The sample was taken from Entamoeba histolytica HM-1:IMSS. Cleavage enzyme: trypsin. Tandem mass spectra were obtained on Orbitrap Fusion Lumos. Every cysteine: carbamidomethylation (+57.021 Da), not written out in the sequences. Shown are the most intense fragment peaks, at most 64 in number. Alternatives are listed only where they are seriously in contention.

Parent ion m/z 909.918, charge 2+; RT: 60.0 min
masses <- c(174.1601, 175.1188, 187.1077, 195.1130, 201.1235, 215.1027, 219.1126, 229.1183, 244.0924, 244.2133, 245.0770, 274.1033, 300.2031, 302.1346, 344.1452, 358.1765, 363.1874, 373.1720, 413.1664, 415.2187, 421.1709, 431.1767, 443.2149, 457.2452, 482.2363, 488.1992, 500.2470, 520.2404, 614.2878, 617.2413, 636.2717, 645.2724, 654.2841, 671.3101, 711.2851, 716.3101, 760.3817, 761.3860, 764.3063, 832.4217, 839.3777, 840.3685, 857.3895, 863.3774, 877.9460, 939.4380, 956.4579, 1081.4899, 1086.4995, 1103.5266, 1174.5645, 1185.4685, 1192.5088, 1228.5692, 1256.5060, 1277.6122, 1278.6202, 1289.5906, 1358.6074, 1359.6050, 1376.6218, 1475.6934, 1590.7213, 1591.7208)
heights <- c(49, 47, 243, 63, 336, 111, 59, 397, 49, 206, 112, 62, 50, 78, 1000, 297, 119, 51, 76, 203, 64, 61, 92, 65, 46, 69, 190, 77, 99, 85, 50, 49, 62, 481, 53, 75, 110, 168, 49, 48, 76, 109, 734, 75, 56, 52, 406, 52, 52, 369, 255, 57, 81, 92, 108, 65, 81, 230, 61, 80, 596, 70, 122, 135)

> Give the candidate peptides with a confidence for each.
VEDVSDAFVWGNHSEK (prob. 99%)

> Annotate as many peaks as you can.
363.19 (y3+), 500.25 (y4+), 614.29 (y5+), 671.31 (y6+), 857.39 (y7+), 956.46 (y8+), 1103.53 (y9+), 1174.56 (y10+), 1289.59 (y11+), 1376.62 (y12+), 1475.69 (y13+), 1590.72 (y14+), 229.12 (b2+), 344.15 (b3+), 443.21 (b4+), 645.27 (b6+), 716.31 (b7+), 863.38 (b8+), 482.24 (y4-H2O+), 654.28 (y6-NH3+), 839.38 (y7-H2O+), 840.37 (y7-NH3+), 939.44 (y8-NH3+), 1086.50 (y9-NH3+), 1358.61 (y12-H2O+), 1359.61 (y12-NH3+), 201.12 (a2+), 415.22 (a4+), 187.11 (VS internal), 215.10 (DV internal), 219.11 (AF internal), 245.08 (ED internal), 274.10 (SDA internal), 302.13 (DVS internal), 373.17 (VSDA internal), 421.17 (SDAF internal), 431.18 (EDVS internal), 1591.72 (y14+ isotope)

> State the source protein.
Malate dehydrogenase (EHI_030810, A0A8U0WPY4), residues 192 to 207 (shared; other genes: 1).

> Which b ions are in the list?
b2, b3, b4, b6, b7 and b8.